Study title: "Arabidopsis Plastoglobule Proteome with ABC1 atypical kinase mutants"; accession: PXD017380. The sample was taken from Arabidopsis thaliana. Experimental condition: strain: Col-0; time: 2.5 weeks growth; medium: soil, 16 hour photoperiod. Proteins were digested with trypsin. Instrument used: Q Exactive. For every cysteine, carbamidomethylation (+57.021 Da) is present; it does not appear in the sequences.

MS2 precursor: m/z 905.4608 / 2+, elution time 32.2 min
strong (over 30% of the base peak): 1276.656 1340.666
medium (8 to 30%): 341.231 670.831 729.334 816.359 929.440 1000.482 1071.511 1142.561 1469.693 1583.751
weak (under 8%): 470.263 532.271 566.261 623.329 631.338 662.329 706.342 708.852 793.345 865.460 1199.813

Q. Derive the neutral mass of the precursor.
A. Subtract 1.00728 from the m/z and multiply the result by 2: 1808.907 Da.

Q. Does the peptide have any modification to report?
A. Yes, the peptide bears oxidation on M14.

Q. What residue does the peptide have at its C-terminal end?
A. It is lysine (K).

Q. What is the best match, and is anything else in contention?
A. IINEPTAAALSYGM[+15.9949]TNK [99%]

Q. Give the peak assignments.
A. b4 = 470.263, y5 = 566.261, y13-NH3(2+) = 662.329, y13(2+) = 670.831, y6 = 729.334, y7 = 816.359, y8 = 929.440, y9 = 1000.482, y10 = 1071.511, y11 = 1142.561, y13-CH4SO = 1276.656, y13 = 1340.666, y14 = 1469.693, y15 = 1583.751

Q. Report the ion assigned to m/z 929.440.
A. The signal at m/z 929.440 corresponds to y8, namely the last 8 residues (LSYGMTNK), charge 1+.

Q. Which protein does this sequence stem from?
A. Heat shock 70 kDa protein 10, mitochondrial (HSP70-10, Q9LDZ0), residues 223 to 239 (shared; other genes: 3).